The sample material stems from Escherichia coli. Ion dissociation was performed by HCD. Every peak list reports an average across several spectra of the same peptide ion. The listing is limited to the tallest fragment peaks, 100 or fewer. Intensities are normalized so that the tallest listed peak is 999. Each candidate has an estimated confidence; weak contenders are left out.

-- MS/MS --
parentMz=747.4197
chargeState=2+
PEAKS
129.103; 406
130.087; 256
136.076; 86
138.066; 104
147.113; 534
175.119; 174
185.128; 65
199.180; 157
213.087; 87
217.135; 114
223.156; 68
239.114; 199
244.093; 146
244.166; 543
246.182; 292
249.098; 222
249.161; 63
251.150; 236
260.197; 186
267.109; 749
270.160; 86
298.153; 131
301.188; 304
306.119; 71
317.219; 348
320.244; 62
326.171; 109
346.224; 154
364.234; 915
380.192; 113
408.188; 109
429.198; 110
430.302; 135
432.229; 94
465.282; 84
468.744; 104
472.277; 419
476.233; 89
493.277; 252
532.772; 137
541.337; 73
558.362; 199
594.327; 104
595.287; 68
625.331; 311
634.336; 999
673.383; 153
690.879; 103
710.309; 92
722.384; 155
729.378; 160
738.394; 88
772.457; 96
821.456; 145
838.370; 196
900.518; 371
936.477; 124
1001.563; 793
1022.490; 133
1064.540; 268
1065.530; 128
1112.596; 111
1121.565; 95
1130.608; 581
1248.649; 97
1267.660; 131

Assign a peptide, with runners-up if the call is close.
{"ILHETGAVDQIAVK": "99%"}

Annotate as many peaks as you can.
129.103 [y1-18], 130.087 [y1-17], 147.113 [y1], 185.128 [int(IA)], 199.180 [a2], 223.156 [int(LH-28)], 239.114 [int(HE-28)], 244.093 [int(DQ)], 246.182 [y2], 249.098 [int(HE-18)], 251.150 [int(LH)], 267.109 [int(HE)], 317.219 [y3], 346.224 [b3-18], 364.234 [b3], 380.192 [int(LHE)], 430.302 [y4], 465.282 [a4], 468.744 [b9^2+], 493.277 [b4], 532.772 [b10^2+], 541.337 [y5-17], 558.362 [y5], 594.327 [b5], 625.331 [y12-18^2+], 634.336 [y12^2+], 673.383 [y6], 690.879 [y13^2+], 722.384 [b7], 772.457 [y7], 821.456 [b8], 900.518 [y9], 936.477 [b9], 1001.563 [y10], 1064.540 [b10], 1065.530 [b10 M+1], 1112.596 [y11-18], 1130.608 [y11], 1248.649 [b12], 1267.660 [y12]

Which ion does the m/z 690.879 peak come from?
The ion y13^2+ gives the peak at m/z 690.879; it corresponds to the last 13 residues (LHETGAVDQIAVK), charge 2+.